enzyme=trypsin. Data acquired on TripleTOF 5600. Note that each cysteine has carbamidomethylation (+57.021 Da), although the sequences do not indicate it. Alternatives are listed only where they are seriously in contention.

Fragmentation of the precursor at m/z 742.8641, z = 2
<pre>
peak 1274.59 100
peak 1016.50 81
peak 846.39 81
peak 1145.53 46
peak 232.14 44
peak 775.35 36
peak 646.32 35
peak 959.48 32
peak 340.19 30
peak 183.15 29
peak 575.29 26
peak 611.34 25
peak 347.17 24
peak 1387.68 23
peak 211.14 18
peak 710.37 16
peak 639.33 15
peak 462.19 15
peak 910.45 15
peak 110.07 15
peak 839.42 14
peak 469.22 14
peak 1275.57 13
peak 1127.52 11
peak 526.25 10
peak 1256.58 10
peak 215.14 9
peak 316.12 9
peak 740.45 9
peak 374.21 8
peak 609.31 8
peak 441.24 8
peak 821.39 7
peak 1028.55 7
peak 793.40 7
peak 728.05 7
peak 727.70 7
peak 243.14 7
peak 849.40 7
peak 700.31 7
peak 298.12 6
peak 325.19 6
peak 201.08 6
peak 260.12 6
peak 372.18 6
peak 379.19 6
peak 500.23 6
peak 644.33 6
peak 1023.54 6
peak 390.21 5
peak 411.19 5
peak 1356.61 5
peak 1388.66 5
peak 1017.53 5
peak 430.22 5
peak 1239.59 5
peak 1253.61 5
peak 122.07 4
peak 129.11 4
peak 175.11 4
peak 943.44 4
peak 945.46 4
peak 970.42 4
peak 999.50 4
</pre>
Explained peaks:
232.14 → y2
347.17 → y3
462.19 → y4
575.29 → y5
646.32 → y6
775.35 → y7
846.39 → y8
959.48 → y9
1016.50 → y10
1145.53 → y11
1274.59 → y12
1387.68 → y13
211.14 → b2
340.19 → b3
469.22 → b4
526.25 → b5
639.33 → b6
710.37 → b7
839.42 → b8
910.45 → b9
1023.54 → b10
1253.61 → b12
1127.52 → y11-18
1256.58 → y12-18
821.39 → b8-18
183.15 → a2
611.34 → a6
372.18 → internal LEE
Possible sequences:
1. PLEEGLAEAIDDGR [99%]
Monoisotopic mass: 1483.7155 Da
Precursor mass error: -1.2 ppm
Matched intensity: 76%
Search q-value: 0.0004
Stretches of unproven order: G13-R14